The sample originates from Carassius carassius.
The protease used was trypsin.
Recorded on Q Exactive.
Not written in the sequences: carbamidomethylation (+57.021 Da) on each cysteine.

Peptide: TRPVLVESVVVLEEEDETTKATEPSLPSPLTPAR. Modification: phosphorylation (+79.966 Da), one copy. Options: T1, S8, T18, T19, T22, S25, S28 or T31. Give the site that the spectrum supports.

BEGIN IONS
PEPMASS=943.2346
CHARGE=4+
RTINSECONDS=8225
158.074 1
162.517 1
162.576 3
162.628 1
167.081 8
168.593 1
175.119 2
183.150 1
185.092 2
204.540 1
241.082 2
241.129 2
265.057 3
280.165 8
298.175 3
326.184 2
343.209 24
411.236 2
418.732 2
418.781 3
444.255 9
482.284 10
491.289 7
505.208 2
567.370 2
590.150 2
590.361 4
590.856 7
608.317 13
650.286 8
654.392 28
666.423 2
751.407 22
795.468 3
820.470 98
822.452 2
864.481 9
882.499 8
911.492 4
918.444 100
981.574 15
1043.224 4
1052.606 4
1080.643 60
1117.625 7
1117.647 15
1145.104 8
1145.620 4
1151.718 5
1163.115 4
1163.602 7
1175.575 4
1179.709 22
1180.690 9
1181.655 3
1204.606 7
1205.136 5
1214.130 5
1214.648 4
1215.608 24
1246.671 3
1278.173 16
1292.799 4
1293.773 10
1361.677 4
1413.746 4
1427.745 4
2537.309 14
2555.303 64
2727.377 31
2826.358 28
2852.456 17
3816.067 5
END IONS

Ion evidence (y8 at 918.444 and b26 at 2852.456) fits S28, not S25. The ion evidence from y4 at 444.255 and y6 at 654.392 matches a modified S28 and not a modification on T31. What is seen for y8 at 918.444, y11 at 1215.608 and b23 at 2555.303 fits S28 and does not fit T22. The modification lies on S28, hence TRPVLVESVVVLEEEDETTKATEPSLPS(ph)PLTPAR.

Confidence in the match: near certain, 99%
Fragment assignments: 918.444 y8, 820.470 y8-H3PO4, 2555.303 b23, 1080.643 b10, 654.392 y6, 1215.608 y11, 343.209 y3, 1179.709 b11, 2852.456 b26, 1278.173 b23++, 1117.647 y11-H3PO4, 981.574 b9, 2537.309 b23-H2O, 608.317 y11++, 482.284 b9-H2O++, 864.481 b8-H2O, 444.255 y4, 280.165 internal PSL-H2O, 882.499 b8, 167.081 internal PS-H2O, 491.289 b9++, 1205.136 b22-NH3++, 1151.718 a11, 1292.799 b12, 590.361 b11++, 1361.677 b25-NH3++, 1175.575 b32+++, 1163.115 b21++, 265.057 internal PS(ph), 795.468 b7, 1246.671 y12-H3PO4, 298.175 internal PSL, 567.370 b5, 185.092 internal PS, 175.119 y1, 666.423 b6, 326.184 y3-NH3, 241.129 b2-NH3